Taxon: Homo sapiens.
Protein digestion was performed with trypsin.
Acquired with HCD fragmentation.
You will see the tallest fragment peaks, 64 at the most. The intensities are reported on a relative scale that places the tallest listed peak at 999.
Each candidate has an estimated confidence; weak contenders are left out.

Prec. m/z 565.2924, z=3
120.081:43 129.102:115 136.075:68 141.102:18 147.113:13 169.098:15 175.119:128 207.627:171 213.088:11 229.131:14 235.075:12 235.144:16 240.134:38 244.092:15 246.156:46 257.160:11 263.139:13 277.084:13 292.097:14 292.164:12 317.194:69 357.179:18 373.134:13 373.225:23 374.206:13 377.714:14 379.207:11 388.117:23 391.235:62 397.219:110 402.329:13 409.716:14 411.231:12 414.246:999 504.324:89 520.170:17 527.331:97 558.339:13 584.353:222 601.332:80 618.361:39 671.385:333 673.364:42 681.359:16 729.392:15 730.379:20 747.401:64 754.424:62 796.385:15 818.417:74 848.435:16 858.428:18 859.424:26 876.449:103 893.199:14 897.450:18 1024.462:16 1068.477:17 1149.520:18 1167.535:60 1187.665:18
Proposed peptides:
  KYVLNEEM(+15.99)SGLPAAR [99%]
Calculated mass: 1692.8505 Da
Bond coverage: 13 of 14
Species: Homo sapiens
Observed mass: 1692.855 Da
Order taken from the database: K1-Y2
Fragment ions: 175.119 is y1 | 246.156 is y2 | 317.194 is y3 | 414.246 is y4 | 207.627 is y4 2+ | 527.331 is y5 | 584.353 is y6 | 671.385 is y7 | 818.417 is y8 | 409.716 is y8 2+ | 292.164 is b2 | 391.235 is b3 | 504.324 is b4 | 618.361 is b5 | 747.401 is b6 | 374.206 is b6 2+ | 876.449 is b7 | 1167.535 is b10 | 229.131 is y2-NH3 | 397.219 is y4-NH3 | 754.424 is y8-CH4SO | 377.714 is y8-CH4SO 2+ | 373.225 is b3-H2O | 601.332 is b5-NH3 | 729.392 is b6-H2O | 730.379 is b6-NH3 | 859.424 is b7-NH3 | 1149.520 is b10-H2O | 141.102 is internal PA-CO | 169.098 is internal PA | 235.075 is internal M(+15.99)S | 235.144 is internal YV-CO | 240.134 is internal PAA | 244.092 is internal NE | 263.139 is internal YV | 277.084 is internal EM(+15.99) | 292.097 is internal M(+15.99)SG | 357.179 is internal LNE | 373.134 is internal NEE | 520.170 is internal NEEM(+15.99) | 136.075 is imm Y